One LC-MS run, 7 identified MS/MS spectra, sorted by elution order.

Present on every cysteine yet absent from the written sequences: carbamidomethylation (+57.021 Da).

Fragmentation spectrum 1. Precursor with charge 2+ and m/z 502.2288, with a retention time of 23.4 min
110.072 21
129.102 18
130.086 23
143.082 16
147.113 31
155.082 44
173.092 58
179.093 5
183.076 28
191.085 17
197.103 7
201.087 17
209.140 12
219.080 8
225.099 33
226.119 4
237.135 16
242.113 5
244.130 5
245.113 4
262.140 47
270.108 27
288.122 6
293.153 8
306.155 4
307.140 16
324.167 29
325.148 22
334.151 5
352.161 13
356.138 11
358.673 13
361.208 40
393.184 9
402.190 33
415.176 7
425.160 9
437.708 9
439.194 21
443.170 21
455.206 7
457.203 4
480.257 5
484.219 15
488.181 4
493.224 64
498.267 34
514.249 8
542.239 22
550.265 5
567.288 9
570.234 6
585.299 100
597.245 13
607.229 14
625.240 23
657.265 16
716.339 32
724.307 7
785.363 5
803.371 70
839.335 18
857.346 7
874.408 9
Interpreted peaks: y1+ +K 147.11, y2+ +D 262.14, y3+ +V 361.21, y4+ +H 498.27, y5+ +S 585.30, y5++ 293.15, y6+ +M 716.34, y6++ 358.67, y7+ +S 803.37, y7++ 402.19, y8+ +A 874.41, y8++ 437.71, b2+ +EA 201.09, b3+ +S 288.12, b8+ 857.35, y1-H2O+ 129.10, y1-NH3+ 130.09, y2-H2O+ 244.13, y2-NH3+ 245.11, y4-H2O+ 480.26, y5-H2O+ 567.29, y7-H2O+ 785.36, y7-H2O++ 393.18, b2-H2O+ 183.08, b3-H2O+ 270.11, b5-H2O+ 488.18, b6-H2O+ 625.24, b7-H2O+ 724.31, b8-H2O+ 839.34, a2+ 173.09, precursor-H2O++ 493.22, SM-CO internal 191.09, SH-CO internal 197.10, HV-CO internal 209.14, SM internal 219.08, SH internal 225.10, HV internal 237.14, SHV-H2O internal 306.16, SHV internal 324.17, HVD internal 352.16, MSH internal 356.14, SHVD internal 439.19, SMSH internal 443.17, MSHV internal 455.21, immonium H 110.07
Ranked matches:
1) EASMSHVDK, probability 0.99

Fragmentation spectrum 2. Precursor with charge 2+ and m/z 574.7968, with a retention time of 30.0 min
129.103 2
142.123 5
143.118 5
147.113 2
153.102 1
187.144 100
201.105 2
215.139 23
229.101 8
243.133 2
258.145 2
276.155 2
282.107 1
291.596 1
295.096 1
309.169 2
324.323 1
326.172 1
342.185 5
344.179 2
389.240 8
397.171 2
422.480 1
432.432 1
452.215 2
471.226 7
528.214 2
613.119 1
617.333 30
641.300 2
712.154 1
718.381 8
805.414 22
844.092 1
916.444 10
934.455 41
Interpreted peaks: y1+ +K 147.11, y2+ +E 276.16, y3+ +L 389.24, y5+ +PM 617.33, y5++ 309.17, y6+ +T 718.38, y7+ +S 805.41, y8+ +E 934.46, b2+ +TL 215.14, b3+ +E 344.18, y1-H2O+ 129.10, y2-H2O+ 258.15, y8-H2O+ 916.44, b3-H2O+ 326.17, a2+ 187.14, PM-CO internal 201.11, PM internal 229.10, LE internal 243.13, PML internal 342.19, PMLE internal 471.23
Ranked matches:
1) TLESTPMLEK, probability 0.99

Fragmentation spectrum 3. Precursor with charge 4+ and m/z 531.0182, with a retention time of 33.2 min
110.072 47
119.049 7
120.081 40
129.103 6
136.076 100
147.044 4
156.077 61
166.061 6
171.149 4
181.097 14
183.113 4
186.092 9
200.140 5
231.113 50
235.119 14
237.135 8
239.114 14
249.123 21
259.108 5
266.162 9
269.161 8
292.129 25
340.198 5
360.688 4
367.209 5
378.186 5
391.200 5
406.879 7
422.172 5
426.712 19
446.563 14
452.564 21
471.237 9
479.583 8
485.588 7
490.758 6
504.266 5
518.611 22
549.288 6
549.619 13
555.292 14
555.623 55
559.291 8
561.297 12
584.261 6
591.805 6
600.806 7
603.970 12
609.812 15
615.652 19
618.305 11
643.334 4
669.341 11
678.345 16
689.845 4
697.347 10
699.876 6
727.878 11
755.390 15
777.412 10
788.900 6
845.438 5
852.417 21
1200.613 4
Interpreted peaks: y1+ +H 156.08, y2+ +L 269.16, y3+ +A 340.20, y4+ +M 471.24, y5+ +F 618.31, y6++ +H 378.19, y7+ +P 852.42, y7++ 426.71, y8++ +K 490.76, y9++ +H 559.29, y10++ +T 609.81, y10+++ 406.88, y11++ +H 678.35, y11+++ 452.56, y12++ +V 727.88, y12+++ 485.59, y13++ +V 777.41, y13+++ 518.61, y14+++ +Q 561.30, y15+++ +Y 615.65, y10-H2O+ 1200.61, y10-H2O++ 600.81, y11-H2O++ 669.34, b2-H2O+ 259.11, b3-H2O+ 422.17, a2+ 249.12, PH internal 235.12, VH internal 237.14, HT internal 239.11, HK internal 266.16, YQ internal 292.13, THK internal 367.21, YQV internal 391.20, HTHK internal 504.27, PHFMA internal 584.26, PHFMAL internal 697.35, immonium H 110.07, immonium F 120.08, immonium Y 136.08
Ranked matches:
1) EFYQVVHTHKPHFMALH, probability 0.99

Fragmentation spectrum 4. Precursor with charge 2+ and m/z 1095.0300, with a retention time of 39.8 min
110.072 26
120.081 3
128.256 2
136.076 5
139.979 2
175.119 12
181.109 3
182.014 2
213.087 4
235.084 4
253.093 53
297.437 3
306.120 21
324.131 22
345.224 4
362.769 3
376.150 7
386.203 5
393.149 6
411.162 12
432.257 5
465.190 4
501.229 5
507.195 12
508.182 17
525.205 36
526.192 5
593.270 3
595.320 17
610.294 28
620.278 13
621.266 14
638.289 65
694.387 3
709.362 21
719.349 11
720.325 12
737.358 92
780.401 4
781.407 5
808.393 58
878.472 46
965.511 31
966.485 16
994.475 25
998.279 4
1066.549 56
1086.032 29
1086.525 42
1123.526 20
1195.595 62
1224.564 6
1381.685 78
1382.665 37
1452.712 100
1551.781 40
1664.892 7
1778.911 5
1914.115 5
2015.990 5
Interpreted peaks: y1+ +R 175.12, y3+ +GI 345.22, y4+ +S 432.26, y5+ +Y 595.32, y6+ +V 694.39, y8+ +PS 878.47, y9+ +S 965.51, y10+ +T 1066.55, y11+ +E 1195.60, y12+ +W 1381.69, y13+ +A 1452.71, y14+ +V 1551.78, y16+ +NL 1778.91, b2+ +HD 253.09, b3+ +A 324.13, b4+ +S 411.16, b5+ +N 525.21, b6+ +L 638.29, b7+ +V 737.36, b8+ +A 808.39, b9+ +W 994.48, b10+ +E 1123.53, b11+ +T 1224.56, b2-H2O+ 235.08, b3-H2O+ 306.12, b4-H2O+ 393.15, b5-H2O+ 507.20, b5-NH3+ 508.18, b6-H2O+ 620.28, b6-NH3+ 621.27, b7-H2O+ 719.35, b7-NH3+ 720.33, a6+ 610.29, a7+ 709.36, a8+ 780.40, a9+ 966.49, precursor-H2O++ 1086.03, precursor-NH3++ 1086.53, ASNL internal 386.20, immonium H 110.07, immonium Y 136.08
Ranked matches:
1) HDASNLVAWETSPSVYSGIR, probability 0.99

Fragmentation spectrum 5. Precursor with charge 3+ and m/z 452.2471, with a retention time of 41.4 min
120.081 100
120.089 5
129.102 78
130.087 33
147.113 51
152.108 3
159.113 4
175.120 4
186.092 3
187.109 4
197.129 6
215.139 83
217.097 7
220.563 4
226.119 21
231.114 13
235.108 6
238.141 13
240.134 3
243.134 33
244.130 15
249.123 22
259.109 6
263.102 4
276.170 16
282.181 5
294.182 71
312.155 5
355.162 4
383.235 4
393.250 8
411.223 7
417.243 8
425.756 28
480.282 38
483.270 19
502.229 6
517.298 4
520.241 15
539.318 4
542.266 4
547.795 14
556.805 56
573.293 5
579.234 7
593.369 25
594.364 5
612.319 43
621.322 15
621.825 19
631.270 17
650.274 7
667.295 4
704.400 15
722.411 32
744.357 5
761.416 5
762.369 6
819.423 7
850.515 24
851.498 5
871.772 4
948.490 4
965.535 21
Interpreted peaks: y1+ +K 147.11, y2+ +F 294.18, y3+ +V 393.25, y3++ 197.13, y4+ +S 480.28, y5+ +L 593.37, y6+ +E 722.41, y7+ +K 850.52, y7++ 425.76, y8+ +D 965.54, y8++ 483.27, y9++ +F 556.81, y10++ +E 621.32, b2+ +LE 243.13, b6+ 762.37, y1-H2O+ 129.10, y1-NH3+ 130.09, y2-H2O+ 276.17, y6-H2O+ 704.40, y7-NH3++ 417.24, y9-H2O++ 547.80, y10-H2O++ 612.32, b6-H2O+ 744.36, a2+ 215.14, SV-CO internal 159.11, SV internal 187.11, FD-CO internal 235.11, DK internal 244.13, FD internal 263.10, EFDK internal 520.24, immonium F 120.08, y10++ 13C 621.83
Ranked matches:
1) LEFDKELSVFK, probability 0.99

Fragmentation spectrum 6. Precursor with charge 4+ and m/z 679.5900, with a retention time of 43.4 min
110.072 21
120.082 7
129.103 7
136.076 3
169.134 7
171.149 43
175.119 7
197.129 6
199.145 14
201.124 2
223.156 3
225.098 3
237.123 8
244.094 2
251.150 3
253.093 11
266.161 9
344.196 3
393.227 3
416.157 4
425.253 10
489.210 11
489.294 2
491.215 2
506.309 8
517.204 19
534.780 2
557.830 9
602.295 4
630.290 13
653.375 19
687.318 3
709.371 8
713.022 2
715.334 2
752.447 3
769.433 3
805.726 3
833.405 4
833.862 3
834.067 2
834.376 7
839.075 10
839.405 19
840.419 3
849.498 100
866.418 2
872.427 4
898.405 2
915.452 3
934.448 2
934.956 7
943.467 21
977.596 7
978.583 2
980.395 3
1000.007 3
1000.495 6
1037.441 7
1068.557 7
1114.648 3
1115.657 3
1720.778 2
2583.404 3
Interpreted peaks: y1+ +R 175.12, y3+ +AF 393.23, y4+ +L 506.31, y5+ +F 653.38, y6+ +V 752.45, y7+ +P 849.50, y7++ 425.25, y8+ +K 977.60, y8++ 489.29, y9+ +H 1114.65, y9++ 557.83, y12++ +MGD 709.37, PVF internal 344.20, YDH internal 416.16, TYDH internal 517.20, immonium H 110.07, immonium F 120.08, immonium Y 136.08, y9+ 13C 1115.66
Ranked matches:
1) (+42.01)-VTYDHIGPNVCMGDHKPVFLAFR, probability 0.90

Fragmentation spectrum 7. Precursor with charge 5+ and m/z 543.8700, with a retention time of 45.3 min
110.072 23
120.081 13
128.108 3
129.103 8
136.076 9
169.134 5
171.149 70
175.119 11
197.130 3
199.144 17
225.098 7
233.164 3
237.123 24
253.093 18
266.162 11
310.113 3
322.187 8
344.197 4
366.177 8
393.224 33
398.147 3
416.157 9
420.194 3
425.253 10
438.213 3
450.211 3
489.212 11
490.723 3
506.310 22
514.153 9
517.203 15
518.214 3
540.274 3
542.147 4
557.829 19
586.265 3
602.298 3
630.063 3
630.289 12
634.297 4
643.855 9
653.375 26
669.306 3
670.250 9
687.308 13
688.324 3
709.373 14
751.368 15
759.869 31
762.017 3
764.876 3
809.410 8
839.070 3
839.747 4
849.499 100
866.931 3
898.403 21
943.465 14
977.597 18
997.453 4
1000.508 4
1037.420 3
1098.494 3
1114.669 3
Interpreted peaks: y1+ +R 175.12, y2+ +F 322.19, y3+ +A 393.22, y4+ +L 506.31, y5+ +F 653.38, y7+ +PV 849.50, y7++ 425.25, y8+ +K 977.60, y9++ +H 557.83, y11++ +GD 643.86, y12++ +M 709.37, b18+++ 688.32, PV-CO internal 169.13, PV internal 197.13, DH-CO internal 225.10, DH internal 253.09, HK internal 266.16, GDH internal 310.11, PVF internal 344.20, DHI internal 366.18, YDH internal 416.16, GDHK internal 438.21, TYDH internal 517.20, immonium H 110.07, immonium F 120.08, immonium Y 136.08
Ranked matches:
1) (+42.01)-VTYDHIGPNVCMGDHKPVFLAFR, probability 0.90

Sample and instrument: The sample was taken from Homo sapiens. Fragmentation method: HCD.